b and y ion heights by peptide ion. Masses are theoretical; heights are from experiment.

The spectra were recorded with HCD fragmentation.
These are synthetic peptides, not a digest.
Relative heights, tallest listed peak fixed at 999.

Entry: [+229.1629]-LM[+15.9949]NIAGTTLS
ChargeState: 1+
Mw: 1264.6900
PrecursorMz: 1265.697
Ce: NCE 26
1160.655 [999] "b9";
1047.571 [589] "b8";
946.523 [500] "b7";
923.450 [50] "y9";
845.475 [230] "b6";
788.454 [619] "b5";
717.417 [679] "b4";
604.333 [190] "b3";
549.288 [20] "y6";
490.290 [120] "b2";
343.254 [110] "b1"
//

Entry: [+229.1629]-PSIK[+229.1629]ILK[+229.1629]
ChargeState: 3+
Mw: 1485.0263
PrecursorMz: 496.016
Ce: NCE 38
1159.818 [70] "y6";
959.702 [90] "y4";
602.444 [629] "y3";
580.413 [450] "y6++";
555.886 [490] "b6++";
536.897 [430] "y5++";
527.339 [280] "b3";
499.344 [789] "b5++";
489.360 [959] "y2";
480.355 [460] "y4++";
442.802 [539] "b4++";
414.255 [330] "b2";
376.276 [999] "y1"
//

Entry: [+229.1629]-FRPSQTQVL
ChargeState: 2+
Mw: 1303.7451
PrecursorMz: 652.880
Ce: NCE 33
1074.589 [70] "b7";
946.531 [30] "b6";
928.521 [10] "y8";
845.483 [20] "b5";
588.335 [80] "y5";
587.333 [440] "b8++";
537.798 [999] "b7++";
533.340 [50] "b2";
473.769 [90] "b6++";
464.764 [40] "y8++";
460.277 [30] "y4";
423.245 [30] "b5++";
377.239 [20] "b1";
359.216 [30] "b4++";
231.170 [90] "y2";
132.102 [50] "y1"
//

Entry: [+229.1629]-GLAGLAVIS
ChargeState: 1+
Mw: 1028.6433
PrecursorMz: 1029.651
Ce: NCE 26
924.608 [849] "b8";
811.524 [999] "b7";
712.456 [589] "b6";
641.418 [330] "b5";
528.334 [90] "b4";
471.313 [130] "b3";
400.276 [80] "b2";
287.192 [10] "b1"
//

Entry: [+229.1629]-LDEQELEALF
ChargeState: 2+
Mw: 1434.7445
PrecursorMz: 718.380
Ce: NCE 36
1157.589 [170] "b8";
1086.552 [280] "b7";
957.509 [250] "b6";
844.425 [999] "b5";
715.382 [260] "b4";
592.334 [30] "y5";
587.324 [120] "b3";
458.281 [90] "b2";
343.254 [70] "b1";
279.170 [60] "y2";
166.086 [80] "y1"
//

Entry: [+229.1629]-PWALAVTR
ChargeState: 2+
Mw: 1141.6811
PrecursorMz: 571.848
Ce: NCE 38
867.529 [200] "b6";
816.473 [160] "y7";
768.461 [639] "b5";
697.423 [450] "b4";
630.393 [210] "y6";
584.339 [519] "b3";
559.356 [130] "y5";
513.302 [200] "b2";
446.272 [120] "y4";
375.235 [60] "y3";
327.223 [30] "b1";
276.167 [110] "y2";
175.119 [999] "y1"
//

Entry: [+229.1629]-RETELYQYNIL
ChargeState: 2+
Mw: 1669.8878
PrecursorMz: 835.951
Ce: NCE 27
1426.716 [42] "b9";
1149.610 [42] "b7";
770.404 [749] "b10++";
713.862 [999] "b9++";
656.840 [166] "b8++";
575.309 [125] "b7++";
245.186 [42] "y2"
//

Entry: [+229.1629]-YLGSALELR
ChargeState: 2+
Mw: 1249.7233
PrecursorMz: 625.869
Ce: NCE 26
1076.619 [150] "b8";
963.535 [999] "b7";
858.504 [200] "y8";
834.492 [130] "b6";
745.420 [150] "y7";
721.408 [130] "b5";
688.399 [20] "y6";
650.371 [40] "b4";
601.367 [30] "y5";
563.339 [40] "b3";
506.318 [120] "b2";
393.234 [200] "b1";
288.203 [899] "y2";
175.119 [250] "y1"
//

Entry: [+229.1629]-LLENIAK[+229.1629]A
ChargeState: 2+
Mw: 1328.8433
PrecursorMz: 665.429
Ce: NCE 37
987.604 [819] "y7";
883.545 [380] "b6";
874.520 [569] "y6";
812.508 [480] "b5";
745.477 [539] "y5";
699.424 [669] "b4";
631.434 [230] "y4";
620.905 [829] "b7++";
585.381 [569] "b3";
518.350 [629] "y3";
456.338 [589] "b2";
447.313 [410] "y2";
343.254 [999] "b1"
//